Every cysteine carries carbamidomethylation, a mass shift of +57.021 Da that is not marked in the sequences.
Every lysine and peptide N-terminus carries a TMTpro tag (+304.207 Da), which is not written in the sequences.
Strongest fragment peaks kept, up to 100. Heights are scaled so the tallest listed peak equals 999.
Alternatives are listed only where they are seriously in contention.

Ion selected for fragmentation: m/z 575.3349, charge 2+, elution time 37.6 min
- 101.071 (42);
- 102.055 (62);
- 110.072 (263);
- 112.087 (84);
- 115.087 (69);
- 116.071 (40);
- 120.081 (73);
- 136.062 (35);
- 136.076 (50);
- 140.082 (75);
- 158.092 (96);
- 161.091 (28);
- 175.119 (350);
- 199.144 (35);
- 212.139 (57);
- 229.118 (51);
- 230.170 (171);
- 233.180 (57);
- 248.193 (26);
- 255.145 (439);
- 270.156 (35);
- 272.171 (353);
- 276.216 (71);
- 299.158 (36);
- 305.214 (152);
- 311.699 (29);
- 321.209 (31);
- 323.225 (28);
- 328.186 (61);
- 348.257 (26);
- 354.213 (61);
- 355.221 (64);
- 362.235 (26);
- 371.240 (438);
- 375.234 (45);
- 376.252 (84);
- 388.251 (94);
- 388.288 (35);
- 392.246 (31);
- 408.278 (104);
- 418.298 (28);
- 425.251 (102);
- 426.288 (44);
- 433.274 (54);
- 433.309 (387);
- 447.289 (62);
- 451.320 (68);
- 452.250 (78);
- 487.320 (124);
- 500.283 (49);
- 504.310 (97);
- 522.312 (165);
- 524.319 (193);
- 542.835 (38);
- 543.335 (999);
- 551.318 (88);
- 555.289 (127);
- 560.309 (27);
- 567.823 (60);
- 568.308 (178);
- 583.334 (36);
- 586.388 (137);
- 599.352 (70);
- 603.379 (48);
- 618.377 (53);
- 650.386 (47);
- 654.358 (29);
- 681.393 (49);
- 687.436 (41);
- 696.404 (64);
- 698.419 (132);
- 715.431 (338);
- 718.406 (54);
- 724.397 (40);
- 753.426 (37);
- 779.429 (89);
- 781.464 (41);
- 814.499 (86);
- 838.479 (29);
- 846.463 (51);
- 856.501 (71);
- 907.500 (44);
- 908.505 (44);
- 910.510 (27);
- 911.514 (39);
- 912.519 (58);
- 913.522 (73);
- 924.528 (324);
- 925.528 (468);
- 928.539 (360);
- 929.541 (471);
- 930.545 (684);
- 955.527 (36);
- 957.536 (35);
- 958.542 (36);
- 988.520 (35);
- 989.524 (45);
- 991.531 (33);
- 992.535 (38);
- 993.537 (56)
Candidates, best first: {"M(ox)VVEVPR": "very high, 99%"}
Calculated mass: 1148.6548 Da | Intensity explained: 39% | Backbone bonds with an ion: 6 of 6 | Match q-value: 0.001
Assignments:
precursor-CH4SO++ 543.34
y2-NH3+ 255.15
y3+ 371.24
y2+ 272.17
y1+ 175.12
b4-CH4SO+ 715.43
whole tag 305.21
b3-CH4SO+ 586.39
y6+ 698.42
b2-CH4SO+ 487.32
y1-NH3+ 158.09
b4+ 779.43
b2+ 551.32
b5-CH4SO+ 814.50
R-NH3 immonium 112.09
b1+ 452.25
y5+ 599.35
E immonium 102.06
y3-NH3+ 354.21
internal-VVE 328.19
y4+ 500.28
y6-NH3+ 681.39
b3+ 650.39
b6-H2O+ iso1 958.54
b6-H2O+ 957.54

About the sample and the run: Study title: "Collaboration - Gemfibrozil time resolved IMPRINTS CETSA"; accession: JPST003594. Sample origin: Homo sapiens. Recorded for this sample: strain: PC3; fraction: 5. The protease here was trypsin. The instrument in this experiment was Q Exactive; ions were fragmented by HCD.